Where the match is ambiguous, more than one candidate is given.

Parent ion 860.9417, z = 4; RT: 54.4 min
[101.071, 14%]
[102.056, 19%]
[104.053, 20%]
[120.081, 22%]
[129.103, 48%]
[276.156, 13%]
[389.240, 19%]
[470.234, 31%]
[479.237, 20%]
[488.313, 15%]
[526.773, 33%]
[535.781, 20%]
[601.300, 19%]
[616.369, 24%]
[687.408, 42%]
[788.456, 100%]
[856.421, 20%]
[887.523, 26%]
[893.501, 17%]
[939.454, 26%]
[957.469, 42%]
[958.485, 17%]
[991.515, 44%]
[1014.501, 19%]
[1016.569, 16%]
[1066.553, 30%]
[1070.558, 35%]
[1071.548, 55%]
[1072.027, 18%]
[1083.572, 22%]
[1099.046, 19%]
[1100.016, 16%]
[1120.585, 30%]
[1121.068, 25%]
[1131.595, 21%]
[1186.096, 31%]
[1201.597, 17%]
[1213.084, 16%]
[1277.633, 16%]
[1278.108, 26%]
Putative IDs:
- GAELKDNQTIMVIDDFKYDIDEVTAQVLEK (prob. 0.99)
Modifications: none
Theoretical neutral mass: 3439.7069 Da
Mass error: +9.0 ppm
Intensity explained: 73%
Bond coverage: 15 of 29
Species: Methanococcus maripaludis
Order taken from the database: G1-Q8, V12-I13, D14-D19, E29-K30
Annotation: a2 = 101.071, E immonium = 102.056, M immonium = 104.053, F immonium = 120.081, y1-H2O = 129.103, y2 = 276.156, y3 = 389.240, b9-H2O 2+ = 470.234, b9 2+ = 479.237, y4 = 488.313, b10-H2O 2+ = 526.773, b10 2+ = 535.781, b11 2+ = 601.300, y5 = 616.369, y6 = 687.408, y7 = 788.456, b8 = 856.421, y8 = 887.523, b9-H2O = 939.454, b9 = 957.469, y17 2+ = 1014.501, y9 = 1016.569, b10 = 1070.558, b19 2+ = 1099.046, y19 2+ = 1120.585, y10 = 1131.595, y20 2+ = 1186.096, b11 = 1201.597, b21 2+ = 1213.084

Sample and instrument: The study's record names Nitratidesulfovibrio vulgaris str. Hildenborough and Methanococcus maripaludis S2. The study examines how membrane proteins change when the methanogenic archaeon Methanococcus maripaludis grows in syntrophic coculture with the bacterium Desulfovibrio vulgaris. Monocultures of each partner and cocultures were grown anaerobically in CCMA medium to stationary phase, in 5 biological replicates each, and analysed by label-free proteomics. Sample conditions: material: whole cells; medium: CCMA medium, anaerobic, 37 °C; time: stationary phase. Proteins were proteolysed with trypsin. Fragmentation by HCD; spectra measured on Orbitrap Exploris 480.